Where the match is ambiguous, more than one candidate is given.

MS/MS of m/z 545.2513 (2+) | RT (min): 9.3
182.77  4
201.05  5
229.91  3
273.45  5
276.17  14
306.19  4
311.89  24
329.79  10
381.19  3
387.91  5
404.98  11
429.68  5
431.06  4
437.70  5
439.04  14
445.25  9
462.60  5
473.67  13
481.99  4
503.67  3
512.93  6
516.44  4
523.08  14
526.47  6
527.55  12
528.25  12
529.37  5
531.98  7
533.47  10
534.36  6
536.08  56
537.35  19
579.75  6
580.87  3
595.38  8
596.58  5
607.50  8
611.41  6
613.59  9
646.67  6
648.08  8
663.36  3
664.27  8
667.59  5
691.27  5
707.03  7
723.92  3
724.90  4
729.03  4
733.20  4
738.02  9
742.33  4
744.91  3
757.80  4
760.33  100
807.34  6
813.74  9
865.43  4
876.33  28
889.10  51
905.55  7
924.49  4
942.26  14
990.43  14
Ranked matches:
1. VTEPEEEKE	99%
Modifications: none | Formula: C45H72N10O21 | Calculated mass: 1088.4873 Da | Mass error: +0.6 ppm | Intensity explained: 46% | Cleavages seen: 6 of 8 | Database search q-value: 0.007 | From protein: Carbohydrate ABC transporter substrate-binding protein (CUT1 family) (C8U37_104100, A0A2T5INT0) | Protein's organism: Trichococcus patagoniensis | Measured neutral mass: 1088.488 Da
Fragment ions: 201.05 is b2; 276.17 is y2; 311.89 is b3-H2O; 329.79 is b3; 404.98 is y3; 445.25 is y7 2+; 536.08 is precursor-H2O 2+; 760.33 is y6; 889.10 is y7; 942.26 is b8; 990.43 is y8

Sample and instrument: Sample origin: Trichococcus patagoniensis. Conditions of this sample: strain: DSM 18806T; material: cells; treatment: growth at 30 °C; extract: French press lysate, in-gel tryptic digest; fraction: gel slice b. Protease: trypsin. The spectra come from LTQ Orbitrap, and fragmentation was by CID. Fragment masses are of low resolution, good to about 0.5 m/z.